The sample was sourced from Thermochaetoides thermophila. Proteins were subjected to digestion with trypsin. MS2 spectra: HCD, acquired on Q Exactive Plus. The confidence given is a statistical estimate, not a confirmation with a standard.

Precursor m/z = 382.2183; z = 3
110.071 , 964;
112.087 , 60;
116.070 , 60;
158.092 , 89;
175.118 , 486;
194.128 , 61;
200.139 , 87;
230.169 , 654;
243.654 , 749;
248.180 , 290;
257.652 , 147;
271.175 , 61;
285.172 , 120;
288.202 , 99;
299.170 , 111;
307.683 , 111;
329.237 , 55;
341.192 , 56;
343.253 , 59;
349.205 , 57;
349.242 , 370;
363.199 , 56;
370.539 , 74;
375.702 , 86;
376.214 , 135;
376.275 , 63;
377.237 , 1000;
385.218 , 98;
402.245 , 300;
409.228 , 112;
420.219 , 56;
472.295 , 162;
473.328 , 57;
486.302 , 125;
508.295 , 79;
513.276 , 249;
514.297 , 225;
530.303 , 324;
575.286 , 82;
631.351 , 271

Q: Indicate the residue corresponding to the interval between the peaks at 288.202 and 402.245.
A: Difference 114.043, in line with asparagine (N) (residue mass 114.043).

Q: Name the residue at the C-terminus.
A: Arginine [R].

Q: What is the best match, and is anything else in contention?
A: {"(+229.16)-FHTQNIR": "99%"}

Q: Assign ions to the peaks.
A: 377.237 b1 | 110.071 immonium H | 230.169 tag ion | 175.118 y1 | 349.242 a1 | 530.303 y4 | 402.245 y3 | 631.351 y5 | 513.276 y4-17 | 514.297 b2 | 257.652 b2(2+) | 376.214 precursor-18(3+) | 486.302 a2 | 299.170 b3-18(2+) | 288.202 y2 | 385.218 y3-17 | 158.092 y1-17 | 375.702 y6-18(2+) | 271.175 y2-17 | 112.087 immonium R-17 | 363.199 b4-18(2+) | 420.219 b5-18(2+)

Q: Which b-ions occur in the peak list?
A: b1 and b2.

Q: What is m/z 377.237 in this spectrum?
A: The m/z 377.237 peak is b1, meaning the first residue (F), charge 1+.